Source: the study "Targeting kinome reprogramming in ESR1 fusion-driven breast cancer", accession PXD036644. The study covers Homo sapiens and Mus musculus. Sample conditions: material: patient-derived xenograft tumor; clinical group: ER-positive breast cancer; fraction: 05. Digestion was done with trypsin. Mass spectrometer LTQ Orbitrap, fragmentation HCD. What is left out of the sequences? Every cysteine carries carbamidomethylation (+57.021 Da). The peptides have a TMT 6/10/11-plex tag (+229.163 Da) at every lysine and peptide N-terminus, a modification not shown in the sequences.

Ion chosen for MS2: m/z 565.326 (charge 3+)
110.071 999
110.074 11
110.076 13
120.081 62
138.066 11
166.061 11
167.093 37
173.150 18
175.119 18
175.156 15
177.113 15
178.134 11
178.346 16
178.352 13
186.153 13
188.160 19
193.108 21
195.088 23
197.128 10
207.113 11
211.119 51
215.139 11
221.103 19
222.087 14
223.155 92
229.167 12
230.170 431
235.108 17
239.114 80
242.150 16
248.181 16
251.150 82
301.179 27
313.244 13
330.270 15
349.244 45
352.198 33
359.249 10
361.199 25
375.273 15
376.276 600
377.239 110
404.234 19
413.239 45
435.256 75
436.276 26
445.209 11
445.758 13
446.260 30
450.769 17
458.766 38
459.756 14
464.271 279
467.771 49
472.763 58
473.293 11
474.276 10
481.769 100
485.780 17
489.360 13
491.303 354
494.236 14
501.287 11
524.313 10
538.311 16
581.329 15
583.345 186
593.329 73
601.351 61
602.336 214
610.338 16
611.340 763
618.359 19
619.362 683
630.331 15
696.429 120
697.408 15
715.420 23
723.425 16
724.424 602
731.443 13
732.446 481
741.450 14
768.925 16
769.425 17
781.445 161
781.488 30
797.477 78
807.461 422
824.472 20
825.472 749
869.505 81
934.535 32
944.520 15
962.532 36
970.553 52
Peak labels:
  376.276 y1 +K
  491.303 y2 +D
  619.362 y3 +Q
  732.446 y4 +L
  869.505 y5 +H
  435.256 y5^2
  970.553 y6 +T
  485.780 y6^2
  377.239 b1 +F
  464.271 b2 +S
  611.340 b3 +F
  724.424 b4 +I
  825.472 b5 +T
  962.532 b6 +H
  481.769 b6^2
  538.311 b7^2 +L
  602.336 b8^2 +Q
  359.249 y1-17
  473.293 y2-18
  474.276 y2-17
  601.351 y3-18
  301.179 y3-18^2
  715.420 y4-17
  446.260 b2-18
  593.329 b3-18
  807.461 b5-18
  944.520 b6-18
  472.763 b6-18^2
  349.244 a1
  436.276 a2
  583.345 a3
  696.429 a4
  797.477 a5
  934.535 a6
  197.128 int. IT-18
  207.113 int. SF-28
  211.119 int. TH-28
  215.139 int. IT
  221.103 int. TH-18
  223.155 int. HL-28
  235.108 int. SF
  239.114 int. TH
  242.150 int. LQ
  251.150 int. HL
  352.198 int. ITH
  494.236 int. HLQD
  110.071 imm. H
  120.081 imm. F
  230.170 intact tag
Peptide call: FSFITHLQDK (prob. 99%)
Elemental formula: C74[13C]8H126N16[15N]2O20
Monoisotopic mass: 1692.9605 Da
Explained intensity: 89%
Cleavages seen: 9 of 9
Stretches of unproven order: none